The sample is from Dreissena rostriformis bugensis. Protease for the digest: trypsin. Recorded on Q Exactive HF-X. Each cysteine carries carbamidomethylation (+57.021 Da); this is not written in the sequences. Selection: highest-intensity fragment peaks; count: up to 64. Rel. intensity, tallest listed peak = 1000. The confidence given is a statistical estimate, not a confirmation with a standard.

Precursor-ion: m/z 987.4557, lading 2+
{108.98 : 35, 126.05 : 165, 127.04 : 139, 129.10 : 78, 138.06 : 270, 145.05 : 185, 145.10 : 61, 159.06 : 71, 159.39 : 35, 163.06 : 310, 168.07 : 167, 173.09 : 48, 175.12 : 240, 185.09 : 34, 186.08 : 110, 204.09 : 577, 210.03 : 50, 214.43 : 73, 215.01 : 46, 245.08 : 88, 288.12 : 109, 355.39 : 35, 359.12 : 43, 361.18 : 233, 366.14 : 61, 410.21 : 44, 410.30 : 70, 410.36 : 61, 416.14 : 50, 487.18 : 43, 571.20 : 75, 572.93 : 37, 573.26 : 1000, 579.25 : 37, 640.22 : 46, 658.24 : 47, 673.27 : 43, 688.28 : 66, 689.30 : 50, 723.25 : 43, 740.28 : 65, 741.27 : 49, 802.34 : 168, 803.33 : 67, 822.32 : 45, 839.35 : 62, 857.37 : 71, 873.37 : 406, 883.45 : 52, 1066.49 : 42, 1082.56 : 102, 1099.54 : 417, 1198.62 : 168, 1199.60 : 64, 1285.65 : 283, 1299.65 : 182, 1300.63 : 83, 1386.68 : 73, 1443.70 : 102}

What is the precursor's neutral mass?
1972.897 Da; that is (m/z − 1.00728) times 2.

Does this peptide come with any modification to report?
No.

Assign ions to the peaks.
[(175.12, "y_1 +R"), (361.18, "y_3 +AD"), (573.26, "y_5 +PD"), (688.28, "y_6 +D"), (802.34, "y_7 +N"), (873.37, "y_8 +A"), (1099.54, "y_10 +IL"), (1198.62, "y_11 +V"), (1299.65, "y_12 +T"), (1386.68, "y_13 +S"), (1443.70, "y_14 +G"), (173.09, "b_2 +TA"), (288.12, "b_3 +D"), (571.20, "b_6-NH3"), (857.37, "b_9-H2O"), (145.10, "a_2"), (245.08, "int(DE)"), (359.12, "int(DEN)")]

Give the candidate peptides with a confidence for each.
TADENGSTVILANDPDADR
ID confidence: 99%

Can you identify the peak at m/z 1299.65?
Peak m/z 1299.65 -> y_12: the last 12 residues (TVILANDPDADR), charge 1+.